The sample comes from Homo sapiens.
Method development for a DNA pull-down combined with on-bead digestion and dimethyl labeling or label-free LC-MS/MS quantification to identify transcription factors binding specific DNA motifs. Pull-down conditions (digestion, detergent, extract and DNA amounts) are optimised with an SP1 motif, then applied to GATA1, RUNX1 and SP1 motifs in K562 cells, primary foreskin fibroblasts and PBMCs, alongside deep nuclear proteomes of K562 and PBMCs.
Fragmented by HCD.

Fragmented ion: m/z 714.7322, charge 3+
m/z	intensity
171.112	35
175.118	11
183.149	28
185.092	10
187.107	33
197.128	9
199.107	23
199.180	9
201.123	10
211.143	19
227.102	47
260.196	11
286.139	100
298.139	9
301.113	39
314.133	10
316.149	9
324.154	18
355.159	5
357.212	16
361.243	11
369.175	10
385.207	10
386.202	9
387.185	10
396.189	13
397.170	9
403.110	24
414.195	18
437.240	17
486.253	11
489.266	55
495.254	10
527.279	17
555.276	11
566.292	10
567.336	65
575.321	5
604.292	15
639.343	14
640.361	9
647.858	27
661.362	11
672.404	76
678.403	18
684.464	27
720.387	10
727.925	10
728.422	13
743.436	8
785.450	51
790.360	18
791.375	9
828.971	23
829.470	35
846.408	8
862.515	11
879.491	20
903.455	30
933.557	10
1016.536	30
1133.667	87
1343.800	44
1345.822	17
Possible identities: {"GLDVTSPEPLPTNHPLLTLK": 0.99}
Mods: none; Chemical formula: C97H160N24O30; Theoretical neutral mass: 2141.1732 Da; Precursor mass error: +0.7 ppm; Matched intensity: 61%; Bond coverage: 10 of 19; From protein: Glyoxylate reductase/hydroxypyruvate reductase (GRHPR, Q9UBQ7); Location: 267-286; Protein's organism: Homo sapiens; Observed mass: 2141.175 Da; Residues whose order the peaks leave open: G1-L2, P7-E8, P9-L10, P11-H14, P15-L17, L19-K20
Peak labels: 260.20 (y2), 361.24 (y3), 684.46 (y6), 1133.67 (y10), 567.34 (y10^2+), 1343.80 (y12), 672.40 (y12^2+), 785.45 (y14^2+), 828.97 (y15^2+), 879.49 (y16^2+), 171.11 (b2), 286.14 (b3), 385.21 (b4), 486.25 (b5), 727.93 (y13-18^2+), 555.28 (b6-18), 357.21 (a4), 183.15 (int(PL-28)), 185.09 (int(SP)), 199.11 (int(PT)), 201.12 (int(VT)), 211.14 (int(PL)), 227.10 (int(PE)), 298.14 (int(DVT-18)), 314.13 (int(SPE)), 316.15 (int(DVT)), 324.15 (int(PEP)), 437.24 (int(PEPL)), 728.42 (y13-18^2+ M+1), 829.47 (y15^2+ M+1)